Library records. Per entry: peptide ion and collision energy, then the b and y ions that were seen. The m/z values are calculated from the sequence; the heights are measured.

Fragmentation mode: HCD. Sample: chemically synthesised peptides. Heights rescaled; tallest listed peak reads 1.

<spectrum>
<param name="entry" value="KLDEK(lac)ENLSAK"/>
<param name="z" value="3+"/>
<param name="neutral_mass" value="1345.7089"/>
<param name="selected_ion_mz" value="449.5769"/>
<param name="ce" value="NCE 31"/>
<masses>147.113 209.637 218.150 242.186 266.658 305.182 343.690 357.213 418.266 431.237 465.232 486.256 495.759 521.774 532.309 553.272 565.290 600.809 661.352 686.372 815.415 861.468 929.457 1042.542</masses>
<heights>0.80 0.02 0.36 0.13 0.01 1.00 0.10 0.37 0.41 0.17 0.03 0.22 0.02 0.08 0.69 0.07 0.01 0.01 0.47 0.39 0.18 0.01 0.13 0.01</heights>
<ann>"y1" "y4(2+)" "y2" "b2" "y5(2+)" "y3" "b5(2+)" "b3" "y4" "y7(2+)" "b7(2+)" "b4" "y8(2+)" "b8(2+)" "y5" "y9(2+)" "b9(2+)" "b10(2+)" "y6" "b5" "b6" "y7" "b7" "b8"</ann>
</spectrum>

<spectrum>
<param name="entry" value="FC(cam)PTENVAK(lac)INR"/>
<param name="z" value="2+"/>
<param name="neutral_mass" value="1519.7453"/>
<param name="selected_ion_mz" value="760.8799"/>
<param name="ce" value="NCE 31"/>
<masses>175.119 289.162 386.737 402.246 443.759 558.804 602.362 607.330 673.399 673.824 772.468 886.510 919.398 1015.553 1116.601 1213.654</masses>
<heights>0.13 0.14 0.01 0.12 0.01 0.01 0.12 0.36 0.40 0.01 0.11 0.23 0.01 0.18 0.12 1.00</heights>
<ann>"y1" "y2" "y6(2+)" "y3" "y7(2+)" "y9(2+)" "y4" "y10(2+)" "y5" "b11(2+)" "y6" "y7" "b8" "y8" "y9" "y10"</ann>
</spectrum>

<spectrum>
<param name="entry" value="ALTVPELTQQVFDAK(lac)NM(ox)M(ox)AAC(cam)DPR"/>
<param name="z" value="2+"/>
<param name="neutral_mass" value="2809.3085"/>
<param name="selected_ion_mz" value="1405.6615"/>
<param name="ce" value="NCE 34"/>
<masses>175.119 185.128 272.172 286.176</masses>
<heights>0.11 0.09 1.00 0.15</heights>
<ann>"y1" "b2" "y2" "b3"</ann>
</spectrum>